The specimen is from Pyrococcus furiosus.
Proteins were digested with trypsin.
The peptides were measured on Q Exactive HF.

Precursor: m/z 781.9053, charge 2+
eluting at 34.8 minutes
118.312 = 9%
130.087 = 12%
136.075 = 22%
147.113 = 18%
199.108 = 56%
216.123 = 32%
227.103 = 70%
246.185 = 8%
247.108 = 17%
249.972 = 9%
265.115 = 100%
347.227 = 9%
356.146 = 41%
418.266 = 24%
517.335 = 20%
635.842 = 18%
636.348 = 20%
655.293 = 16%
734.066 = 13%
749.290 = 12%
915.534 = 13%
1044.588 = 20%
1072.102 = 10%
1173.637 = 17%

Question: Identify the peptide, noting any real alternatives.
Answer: EYPEEGELVVATVK
Conf.: very strong

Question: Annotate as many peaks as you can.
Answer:
mz,ion
147.11,y1
246.19,y2
347.23,y3
418.27,y4
517.34,y5
915.53,y9
1044.59,y10
1173.64,y11
635.84,y12++
130.09,y1-NH3
265.12,a2
199.11,int PE-CO
227.10,int PE
356.15,int PEE
655.29,int PEEGEL
136.08,imm Y
636.35,y12++ isotope

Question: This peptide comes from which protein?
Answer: Translation initiation factor 2 subunit alpha (eif2a, Q8U1R5), residues 7 to 20.

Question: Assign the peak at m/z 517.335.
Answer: Identity of m/z 517.335: y5 - the last 5 residues (VATVK), charge 1+.

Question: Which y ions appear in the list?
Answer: y1, y2, y3, y4, y5, y9, y10, y11 and y12.

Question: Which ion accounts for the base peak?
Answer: m/z: 265.115 | Ion: a2 | Description: the first 2 residues (EY), charge 1+, minus CO